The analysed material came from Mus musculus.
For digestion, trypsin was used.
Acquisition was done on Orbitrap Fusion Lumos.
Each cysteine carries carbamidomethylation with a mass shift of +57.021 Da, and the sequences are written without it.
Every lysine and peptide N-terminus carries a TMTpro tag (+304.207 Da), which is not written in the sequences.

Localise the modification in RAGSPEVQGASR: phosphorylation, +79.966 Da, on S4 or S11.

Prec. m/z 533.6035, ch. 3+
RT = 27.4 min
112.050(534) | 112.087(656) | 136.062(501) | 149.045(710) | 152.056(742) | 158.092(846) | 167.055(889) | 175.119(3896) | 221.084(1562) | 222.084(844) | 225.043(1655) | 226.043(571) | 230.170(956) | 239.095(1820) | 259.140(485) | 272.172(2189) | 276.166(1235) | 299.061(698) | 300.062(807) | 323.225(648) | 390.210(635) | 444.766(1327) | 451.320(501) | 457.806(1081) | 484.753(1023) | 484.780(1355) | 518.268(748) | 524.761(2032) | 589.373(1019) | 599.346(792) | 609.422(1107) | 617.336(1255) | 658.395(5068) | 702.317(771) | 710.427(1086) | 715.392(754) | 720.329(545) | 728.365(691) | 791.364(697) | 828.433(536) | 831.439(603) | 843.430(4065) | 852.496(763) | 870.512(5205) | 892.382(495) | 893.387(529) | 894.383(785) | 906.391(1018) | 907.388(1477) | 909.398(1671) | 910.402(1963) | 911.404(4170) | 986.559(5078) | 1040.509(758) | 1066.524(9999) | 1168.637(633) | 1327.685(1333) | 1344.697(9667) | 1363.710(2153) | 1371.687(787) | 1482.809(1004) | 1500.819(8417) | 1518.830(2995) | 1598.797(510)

The modification is placed on S4, which gives RAGS(+79.97)PEVQGASR. The ion evidence from y(5) at 518.268, y(6) at 617.336 and y(8) at 843.430 matches a modified S4 and not a modification on S11.

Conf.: 99%
Identified fragments: 112.09: immonium R-NH3 | 158.09: y(1)-NH3 | 175.12: y(1) | 390.21: y(4) | 518.27: y(5) | 589.37: b(3) | 617.34: y(6) | 658.40: b(4)-H3PO4 | 728.37: y(7)-H2O | 843.43: y(8) | 1040.51: y(11)-H3PO4 | 1168.64: b(9)-H3PO4 | 1598.80: prec